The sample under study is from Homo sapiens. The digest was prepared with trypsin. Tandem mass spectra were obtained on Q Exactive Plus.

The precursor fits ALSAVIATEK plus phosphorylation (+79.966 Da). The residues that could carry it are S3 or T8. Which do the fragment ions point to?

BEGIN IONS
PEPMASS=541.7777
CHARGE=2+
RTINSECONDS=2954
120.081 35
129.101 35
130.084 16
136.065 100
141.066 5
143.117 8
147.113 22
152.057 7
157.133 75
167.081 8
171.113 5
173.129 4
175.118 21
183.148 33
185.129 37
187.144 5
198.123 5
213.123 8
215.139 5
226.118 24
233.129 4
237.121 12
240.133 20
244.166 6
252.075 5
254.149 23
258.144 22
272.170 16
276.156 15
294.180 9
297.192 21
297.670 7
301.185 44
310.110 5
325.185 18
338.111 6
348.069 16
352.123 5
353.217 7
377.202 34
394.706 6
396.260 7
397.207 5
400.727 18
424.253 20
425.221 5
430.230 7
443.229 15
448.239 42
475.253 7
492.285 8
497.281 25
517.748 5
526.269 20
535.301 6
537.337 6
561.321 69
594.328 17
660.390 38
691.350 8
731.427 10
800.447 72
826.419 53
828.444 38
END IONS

There is a fit between y4+ at 448.239, y5+ at 561.321 and y6+ at 660.390 and S3, and none between y4+ at 448.239, y5+ at 561.321 and y6+ at 660.390 and T8. So it is S3: ALS(ph)AVIATEK.

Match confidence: 0.99
Matched peaks:
y1-H2O+	129.101
y1-NH3+	130.084
int(AV-CO)	143.117
y1+	147.113
a2+	157.133
int(AV)	171.113
b2+	185.129
b3-H3PO4+	254.149
y2-H2O+	258.144
y2+	276.156
b4-H3PO4+	325.185
int(S(ph)AV)	338.111
b3+	352.123
y3+	377.202
y8-H3PO4++	400.727
b5-H3PO4+	424.253
y4-H2O+	430.230
y4+	448.239
b6-H3PO4+	537.337
y5+	561.321
y6+	660.390
y7+	731.427
y8-H3PO4+	800.447